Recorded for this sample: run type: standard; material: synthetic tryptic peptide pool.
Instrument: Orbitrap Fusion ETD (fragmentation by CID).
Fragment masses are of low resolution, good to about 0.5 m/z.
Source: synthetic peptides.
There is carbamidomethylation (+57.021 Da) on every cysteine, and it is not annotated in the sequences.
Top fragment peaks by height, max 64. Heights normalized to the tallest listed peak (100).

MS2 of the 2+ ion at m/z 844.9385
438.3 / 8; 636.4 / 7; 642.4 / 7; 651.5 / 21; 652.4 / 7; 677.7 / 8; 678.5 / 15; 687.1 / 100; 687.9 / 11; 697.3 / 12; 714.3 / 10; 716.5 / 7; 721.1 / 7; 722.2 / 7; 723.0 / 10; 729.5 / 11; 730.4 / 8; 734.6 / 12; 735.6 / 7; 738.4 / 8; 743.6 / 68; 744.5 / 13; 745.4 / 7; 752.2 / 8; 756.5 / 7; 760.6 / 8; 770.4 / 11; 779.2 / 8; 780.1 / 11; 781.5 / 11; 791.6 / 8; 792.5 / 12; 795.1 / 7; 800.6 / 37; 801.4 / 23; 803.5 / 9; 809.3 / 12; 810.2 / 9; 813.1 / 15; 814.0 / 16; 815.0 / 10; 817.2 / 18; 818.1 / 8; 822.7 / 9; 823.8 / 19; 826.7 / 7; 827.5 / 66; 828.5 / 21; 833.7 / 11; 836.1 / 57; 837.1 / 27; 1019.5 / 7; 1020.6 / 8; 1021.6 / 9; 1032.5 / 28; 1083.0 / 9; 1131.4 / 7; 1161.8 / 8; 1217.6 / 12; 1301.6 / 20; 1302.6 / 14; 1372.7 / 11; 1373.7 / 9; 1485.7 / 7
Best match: EANALAAGHPAQAVAINA (confident, 99%)
Molecular formula: C72H117N23O24
Theoretical neutral mass: 1687.8642 Da
Error: -1.0 ppm
Neutral mass: 1687.862 Da
Specificity: one end was not made by the enzyme
Order taken from the database: E1-Q12, A13-V14
Fragment ions: 651.5 b14^2+ | 687.1 b15^2+ | 743.6 b16^2+ | 800.6 b17^2+ | 836.1 prec-18^2+ | 1131.4 b12 | 1301.6 b14 | 1302.6 b14 isotope | 1372.7 b15 | 1373.7 b15 isotope | 1485.7 b16